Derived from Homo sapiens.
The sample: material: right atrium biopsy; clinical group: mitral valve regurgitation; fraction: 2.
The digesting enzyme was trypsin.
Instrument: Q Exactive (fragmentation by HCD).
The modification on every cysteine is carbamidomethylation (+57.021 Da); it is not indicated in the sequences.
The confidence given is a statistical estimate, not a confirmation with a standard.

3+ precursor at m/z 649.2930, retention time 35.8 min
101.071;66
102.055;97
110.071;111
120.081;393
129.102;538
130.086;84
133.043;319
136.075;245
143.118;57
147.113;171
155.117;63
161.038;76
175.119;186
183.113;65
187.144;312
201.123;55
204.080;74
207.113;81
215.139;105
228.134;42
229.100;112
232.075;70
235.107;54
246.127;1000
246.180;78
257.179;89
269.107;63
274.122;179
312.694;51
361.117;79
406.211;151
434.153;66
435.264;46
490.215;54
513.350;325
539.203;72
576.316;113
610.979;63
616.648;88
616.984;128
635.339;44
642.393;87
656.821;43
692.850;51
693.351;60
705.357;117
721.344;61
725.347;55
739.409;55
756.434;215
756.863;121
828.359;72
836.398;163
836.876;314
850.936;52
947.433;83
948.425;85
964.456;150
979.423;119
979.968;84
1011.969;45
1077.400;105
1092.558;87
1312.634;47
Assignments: {"y1 +K": 147.113, "y2 +V": 246.180, "y3 +C": 406.211, "y5 +GI": 576.316, "y6 +E": 705.357, "y7 +M": 836.398, "y8 +Q": 964.456, "y9 +K": 1092.558, "y11 +GY": 1312.634, "y11++": 656.821, "y12++ +E": 721.344, "y13++ +A": 756.863, "y14++ +C": 836.876, "b2 +CI": 274.122, "b3 +C": 434.153, "y1-H2O": 129.102, "y1-NH3": 130.086, "y8-NH3": 947.433, "y14-NH3++": 828.359, "a1": 133.043, "a2": 246.127, "internal CA-CO": 204.080, "internal CA": 232.075, "internal CAE": 361.117, "immonium Q": 101.071, "immonium E": 102.055, "immonium Y": 136.075}
Rank 1: CICAEGYKQMEGICVK - 99%
Mods: only the fixed ones
Monoisotopic mass: 1944.8566 Da
Mass error: +0.3 ppm
Share of listed intensity explained: 55%
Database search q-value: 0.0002
From protein: Protein disulfide isomerase CRELD1 (CRELD1, Q96HD1)